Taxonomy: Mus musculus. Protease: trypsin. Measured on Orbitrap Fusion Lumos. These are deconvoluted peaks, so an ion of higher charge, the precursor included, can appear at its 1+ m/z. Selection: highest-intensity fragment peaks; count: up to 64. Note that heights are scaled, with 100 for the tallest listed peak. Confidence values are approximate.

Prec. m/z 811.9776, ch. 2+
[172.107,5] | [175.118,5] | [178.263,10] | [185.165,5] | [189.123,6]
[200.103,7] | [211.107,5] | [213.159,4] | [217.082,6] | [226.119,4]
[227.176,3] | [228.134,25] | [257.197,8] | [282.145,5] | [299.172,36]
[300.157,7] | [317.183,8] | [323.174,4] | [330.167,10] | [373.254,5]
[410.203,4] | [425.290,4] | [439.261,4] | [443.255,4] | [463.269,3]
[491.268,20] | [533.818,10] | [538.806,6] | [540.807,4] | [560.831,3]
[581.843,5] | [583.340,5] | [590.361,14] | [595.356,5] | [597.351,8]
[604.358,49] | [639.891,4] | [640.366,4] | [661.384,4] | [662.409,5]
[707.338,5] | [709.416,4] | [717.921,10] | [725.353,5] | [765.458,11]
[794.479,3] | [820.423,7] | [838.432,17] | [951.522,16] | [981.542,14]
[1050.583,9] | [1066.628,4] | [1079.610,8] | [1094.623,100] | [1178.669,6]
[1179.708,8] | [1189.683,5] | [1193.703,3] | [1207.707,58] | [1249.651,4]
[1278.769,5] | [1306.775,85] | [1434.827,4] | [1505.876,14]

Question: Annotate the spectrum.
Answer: b11 = 1094.62 | b13 = 1306.78 | b12 = 1207.71 | b12^2 = 604.36 | y3-H2O = 299.17 | int VQ = 228.13 | b10^2 = 491.27 | b15 = 1505.88 | b10 = 981.54 | b8 = 765.46 | b14^2 = 717.92 | int SEL = 330.17 | y3 = 317.18 | b2 = 257.20 | a12 = 1179.71 | int QA = 200.10 | y3-NH3 = 300.16 | b11-H2O^2 = 538.81 | int SE = 217.08 | y2 = 189.12 | int QA-CO = 172.11 | b12-H2O^2 = 595.36 | int IV-CO = 185.17 | b12-H2O = 1189.68 | int PAGPS = 410.20 | int SELI = 443.26 | int PAGP = 323.17 | int PAG = 226.12 | b4 = 425.29 | int IV = 213.16 | b14-NH3^2 = 709.42 | a11 = 1066.63 | b14 = 1434.83 | int LI = 227.18

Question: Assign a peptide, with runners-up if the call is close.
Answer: KKPAGPSVSELIVQAV (0.99)

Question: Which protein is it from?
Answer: Histone H1.1 (H1-1, P43275), residues 35 to 50.

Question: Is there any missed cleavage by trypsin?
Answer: The count is 1, after K1.